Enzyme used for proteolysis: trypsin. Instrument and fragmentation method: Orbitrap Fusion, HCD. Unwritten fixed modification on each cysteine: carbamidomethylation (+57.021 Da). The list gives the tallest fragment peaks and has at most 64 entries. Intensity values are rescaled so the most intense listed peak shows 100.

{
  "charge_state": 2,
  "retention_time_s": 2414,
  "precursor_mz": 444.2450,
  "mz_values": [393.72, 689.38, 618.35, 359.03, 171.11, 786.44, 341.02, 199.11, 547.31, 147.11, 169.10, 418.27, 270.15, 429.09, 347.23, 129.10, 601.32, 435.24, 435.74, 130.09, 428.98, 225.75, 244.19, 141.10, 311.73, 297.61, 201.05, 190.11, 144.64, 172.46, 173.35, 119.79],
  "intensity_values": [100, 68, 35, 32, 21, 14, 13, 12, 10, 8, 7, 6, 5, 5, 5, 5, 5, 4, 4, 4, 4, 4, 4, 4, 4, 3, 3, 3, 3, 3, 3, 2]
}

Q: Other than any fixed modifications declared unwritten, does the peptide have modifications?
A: None to report.

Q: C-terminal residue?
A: Lysine, written K.

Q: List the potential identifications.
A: TPAAEATVK
Chance of being right: 0.99
Alternative assignments: none in contention

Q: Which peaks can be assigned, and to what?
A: y1-18 at 129.10 | y1-17 at 130.09 | internal PA-28 at 141.10 | y1 at 147.11 | internal PA at 169.10 | a2 at 171.11 | b2 at 199.11 | b3 at 270.15 | y3 at 347.23 | y8^2+ at 393.72 | y4 at 418.27 | precursor-18^2+ at 435.24 | y5 at 547.31 | y6-17 at 601.32 | y6 at 618.35 | y7 at 689.38 | y8 at 786.44

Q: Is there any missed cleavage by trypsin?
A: None.

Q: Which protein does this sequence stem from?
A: DUF4232 domain-containing protein (FEAC_03240, A0A0D8FYV9), residues 129 to 137.